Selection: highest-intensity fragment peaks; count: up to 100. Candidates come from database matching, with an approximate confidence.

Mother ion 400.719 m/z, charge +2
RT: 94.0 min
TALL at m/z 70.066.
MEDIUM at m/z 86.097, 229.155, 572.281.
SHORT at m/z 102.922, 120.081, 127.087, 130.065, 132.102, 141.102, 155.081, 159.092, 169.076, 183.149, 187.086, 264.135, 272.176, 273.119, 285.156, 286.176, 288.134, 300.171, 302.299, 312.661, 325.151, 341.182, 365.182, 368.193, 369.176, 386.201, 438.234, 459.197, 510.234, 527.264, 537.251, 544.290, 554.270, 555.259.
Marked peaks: 132.102 -> y1; 229.155 -> y2; 285.156 -> b3; 572.281 -> b5; 554.270 -> b5-H2O; 555.259 -> b5-NH3; 544.290 -> a5; 288.134 -> internal WT; 459.197 -> internal GNWT; 70.066 -> imm P; 86.097 -> imm L/I; 159.092 -> imm W
Peptide matches:
  LGNWTPL	80%
  something unlisted	20%
Observed mass: 799.423 Da

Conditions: Cleaved with trypsin.